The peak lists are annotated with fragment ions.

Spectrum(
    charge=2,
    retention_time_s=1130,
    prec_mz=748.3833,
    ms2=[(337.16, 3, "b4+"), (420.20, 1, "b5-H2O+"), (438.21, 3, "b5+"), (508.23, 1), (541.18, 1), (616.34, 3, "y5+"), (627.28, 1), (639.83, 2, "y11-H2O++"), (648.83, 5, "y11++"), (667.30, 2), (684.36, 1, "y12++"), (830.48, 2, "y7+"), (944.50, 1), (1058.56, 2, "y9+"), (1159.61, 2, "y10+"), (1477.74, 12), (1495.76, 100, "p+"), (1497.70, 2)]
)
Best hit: AGAHTNNTIQALER
Estimated confidence: very high
Lower-ranked matches: none close
Mods: none
Chemical formula: C61H102N22O22
Theoretical neutral mass: 1494.7539 Da
Share of listed intensity explained: 86%
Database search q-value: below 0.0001
Organism: Brucella abortus
Observed mass: 1494.752 Da

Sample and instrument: The sample under study is from Brucella abortus. Conditions of this sample: material: cell lysate; extract: Strep-tag affinity pull-down of MpcA (MagStrep XT beads). Digested with trypsin. Mass spectrometer used: timsTOF Pro.